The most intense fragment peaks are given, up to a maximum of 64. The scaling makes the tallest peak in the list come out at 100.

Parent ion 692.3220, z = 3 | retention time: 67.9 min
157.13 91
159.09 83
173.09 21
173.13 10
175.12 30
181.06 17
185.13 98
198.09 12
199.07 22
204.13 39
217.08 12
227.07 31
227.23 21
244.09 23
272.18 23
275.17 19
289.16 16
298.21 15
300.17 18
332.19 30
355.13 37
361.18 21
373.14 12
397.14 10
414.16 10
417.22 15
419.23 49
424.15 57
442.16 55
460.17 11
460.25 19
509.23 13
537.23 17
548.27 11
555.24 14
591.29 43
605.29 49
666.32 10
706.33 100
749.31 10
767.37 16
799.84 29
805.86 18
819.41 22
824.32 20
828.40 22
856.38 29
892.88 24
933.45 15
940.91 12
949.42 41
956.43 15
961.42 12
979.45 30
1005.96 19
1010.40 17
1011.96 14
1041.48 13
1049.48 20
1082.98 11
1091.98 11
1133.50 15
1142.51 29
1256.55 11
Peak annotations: 175.12 [y1]; 361.18 [y3]; 460.25 [y4]; 591.29 [y5]; 706.33 [y6]; 819.41 [y7]; 933.45 [y8]; 173.09 [b2]; 666.32 [b7]; 767.37 [b8]; 979.45 [b10]; 1142.51 [b11]; 1256.55 [b12]; 799.84 [b15-NH3++]
Possible sequences:
- TALGAHDTPDYNLDMVGER	almost certain, 99%
Modifications: none
Molecular formula: C87H135N25O32S
Monoisotopic mass: 2073.9426 Da
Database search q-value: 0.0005
Observed mass: 2073.944 Da
Residues the ladder does not order: T1-A2, L3-D7, P9-D10, G17-E18

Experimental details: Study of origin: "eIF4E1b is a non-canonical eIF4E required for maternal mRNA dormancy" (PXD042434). Sample source (organism): Danio rerio. Digestion protease: trypsin. The method of fragmentation was HCD.